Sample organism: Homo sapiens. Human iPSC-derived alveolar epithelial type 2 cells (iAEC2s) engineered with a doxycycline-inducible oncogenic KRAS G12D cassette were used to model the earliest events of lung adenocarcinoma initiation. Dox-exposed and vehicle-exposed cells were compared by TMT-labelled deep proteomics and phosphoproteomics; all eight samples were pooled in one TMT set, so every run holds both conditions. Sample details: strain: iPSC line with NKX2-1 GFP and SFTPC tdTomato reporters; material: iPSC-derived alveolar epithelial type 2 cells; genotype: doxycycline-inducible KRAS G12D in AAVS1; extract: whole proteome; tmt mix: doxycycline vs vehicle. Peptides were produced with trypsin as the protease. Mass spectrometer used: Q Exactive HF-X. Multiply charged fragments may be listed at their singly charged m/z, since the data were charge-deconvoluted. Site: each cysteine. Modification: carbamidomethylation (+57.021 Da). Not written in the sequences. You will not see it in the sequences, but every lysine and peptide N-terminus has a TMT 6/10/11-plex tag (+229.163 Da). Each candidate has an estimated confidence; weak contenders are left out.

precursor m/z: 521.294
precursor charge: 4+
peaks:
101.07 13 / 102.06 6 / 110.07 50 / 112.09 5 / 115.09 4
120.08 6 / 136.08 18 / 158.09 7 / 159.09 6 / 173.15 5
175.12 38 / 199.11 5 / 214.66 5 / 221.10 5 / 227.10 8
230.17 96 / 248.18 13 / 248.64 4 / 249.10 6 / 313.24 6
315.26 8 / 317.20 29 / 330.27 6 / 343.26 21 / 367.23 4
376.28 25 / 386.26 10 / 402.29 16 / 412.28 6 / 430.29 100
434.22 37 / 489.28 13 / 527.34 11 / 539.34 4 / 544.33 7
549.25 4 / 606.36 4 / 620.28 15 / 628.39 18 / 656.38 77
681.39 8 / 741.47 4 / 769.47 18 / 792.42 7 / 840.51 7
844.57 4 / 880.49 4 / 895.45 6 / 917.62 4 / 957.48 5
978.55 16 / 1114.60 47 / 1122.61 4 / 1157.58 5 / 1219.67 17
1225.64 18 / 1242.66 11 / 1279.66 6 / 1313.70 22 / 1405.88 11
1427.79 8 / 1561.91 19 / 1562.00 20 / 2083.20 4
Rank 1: SLPELAQHKADMQR 0.99
PTMs: only the fixed ones; Theoretical neutral mass: 2081.1457 Da; Cleavages seen: 12 of 13; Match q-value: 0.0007; Protein match: BLOC-1-related complex subunit 8 (BORCS8, Q96FH0); Residues: 42-55; Neutral mass: 2081.147 Da; Residues whose order the peaks leave open: M12-Q13
Fragment ions: 101.07: Imm-Q; 102.06: Imm-E; 110.07: Imm-H; 112.09: Imm-R-NH3; 158.09: y1-NH3; 175.12: y1; 199.11: int(PE-CO); 227.10: int(PE); 230.17: cleaved tag; 317.20: b1; 402.29: a2; 412.28: b2-H2O; 430.29: b2; 434.22: y3; 489.28: y6++; 527.34: b3; 544.33: int(KAD); 549.25: y4; 620.28: y5; 628.39: a4; 656.38: b4; 681.39: int(HKAD); 741.47: a5; 769.47: b5; 840.51: b6; 1114.60: y7; 1225.64: y8-NH3; 1242.66: y8; 1313.70: y9